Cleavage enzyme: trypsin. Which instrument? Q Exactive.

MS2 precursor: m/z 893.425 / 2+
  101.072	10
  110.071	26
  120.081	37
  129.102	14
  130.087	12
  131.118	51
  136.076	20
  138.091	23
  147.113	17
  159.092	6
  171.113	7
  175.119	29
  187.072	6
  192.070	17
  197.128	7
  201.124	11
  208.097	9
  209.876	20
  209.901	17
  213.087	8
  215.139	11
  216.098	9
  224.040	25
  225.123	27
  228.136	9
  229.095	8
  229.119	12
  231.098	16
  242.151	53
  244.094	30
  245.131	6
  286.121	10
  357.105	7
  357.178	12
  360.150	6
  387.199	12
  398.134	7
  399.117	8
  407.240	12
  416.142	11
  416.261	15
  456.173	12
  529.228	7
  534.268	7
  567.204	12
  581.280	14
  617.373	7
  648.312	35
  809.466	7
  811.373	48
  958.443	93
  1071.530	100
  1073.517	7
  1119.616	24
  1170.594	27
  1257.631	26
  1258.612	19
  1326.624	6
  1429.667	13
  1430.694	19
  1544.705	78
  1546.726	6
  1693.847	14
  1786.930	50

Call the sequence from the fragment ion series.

The precursor sits at m/z 893.425 with charge 2+, so the neutral mass is 1784.835 Da.

We read the y series from the C-terminus, starting from water plus a proton (19.018):
y2 231.098: +212.080 = a gap consistent with D + P
y3 387.199: +156.101 = R
y4 534.268: +147.069 = F
y5 648.312: +114.044 = N
y6 811.373: +163.061 = Y
y7 958.443: +147.070 = F
y8 1071.530: +113.087 = L/I
y9 1170.594: +99.064 = V
y10 1257.631: +87.037 = S
y12 1429.667: +172.036 = a gap consistent with D + G
y13 1544.705: +115.038 = D
Intact peptide (MH+) less the final y ion: 241.14 = a gap consistent with L/I + Q

b series, N-terminal residue first, counted from a proton (1.007):
b2 242.151: +241.144 = a gap consistent with L/I + Q
b3 357.178: +115.027 = D
b5 529.228: +172.050 = a gap consistent with D + G

What the steps support is [241.144]D[172.050]SVLFYNFR[212.080]; they leave the rest open. I and L are not distinguished.

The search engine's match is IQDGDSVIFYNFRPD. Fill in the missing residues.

241.144: IQ, 241.143 by calculation
172.050: GD, 172.048 by calculation
212.080: PD, 212.080 by calculation
Peptide mass: 1784.837 Da (calculated).

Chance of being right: 0.99
Assignments: 101.072: imm. Q; 120.081: imm. F; 136.076: imm. Y; 213.087: y2-H2O; 216.098: int(QD-CO); 225.123: b2-NH3; 231.098: y2; 242.151: b2; 244.094: int(QD); 357.178: b3; 387.199: y3; 416.142: int(QDGD); 529.228: b5; 534.268: y4; 581.280: int(YNFR); 648.312: y5; 811.373: y6; 958.443: y7; 1071.530: y8; 1170.594: y9; 1257.631: y10; 1429.667: y12; 1544.705: y13